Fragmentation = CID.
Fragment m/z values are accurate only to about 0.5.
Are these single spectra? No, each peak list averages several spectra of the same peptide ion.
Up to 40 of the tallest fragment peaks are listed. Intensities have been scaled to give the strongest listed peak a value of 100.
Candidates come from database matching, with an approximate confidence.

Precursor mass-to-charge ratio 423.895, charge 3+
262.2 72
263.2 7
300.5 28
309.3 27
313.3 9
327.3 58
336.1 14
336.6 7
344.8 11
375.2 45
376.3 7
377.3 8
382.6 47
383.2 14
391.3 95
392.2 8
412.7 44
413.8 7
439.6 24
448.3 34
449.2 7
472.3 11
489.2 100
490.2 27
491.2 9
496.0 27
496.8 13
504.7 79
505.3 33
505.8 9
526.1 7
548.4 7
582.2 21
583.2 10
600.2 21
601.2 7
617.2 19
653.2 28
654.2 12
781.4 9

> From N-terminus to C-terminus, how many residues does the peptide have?
A total of 11 residues.

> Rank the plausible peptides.
SHLPFAQNISR, probability 99%

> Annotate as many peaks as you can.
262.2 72 y2
263.2 7 unassigned
300.5 28 unassigned
309.3 27 y5++
313.3 9 unassigned
327.3 58 b6++
336.1 14 unassigned
336.6 7 unassigned
344.8 11 y6++
375.2 45 y3
376.3 7 y3 iso1
377.3 8 unassigned
382.6 47 unassigned
383.2 14 unassigned
391.3 95 b7++
392.2 8 unassigned
412.7 44 unassigned
413.8 7 unassigned
439.6 24 unassigned
448.3 34 b8++
449.2 7 unassigned
472.3 11 unassigned
489.2 100 y4
490.2 27 y4 iso1
491.2 9 unassigned
496.0 27 unassigned
496.8 13 unassigned
504.7 79 b9++
505.3 33 unassigned
505.8 9 unassigned
526.1 7 unassigned
548.4 7 b10++
582.2 21 b5
583.2 10 b5 iso1
600.2 21 unassigned
601.2 7 unassigned
617.2 19 y5
653.2 28 b6
654.2 12 b6 iso1
781.4 9 b7

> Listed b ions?
b5, b6, b7, b8, b9 and b10.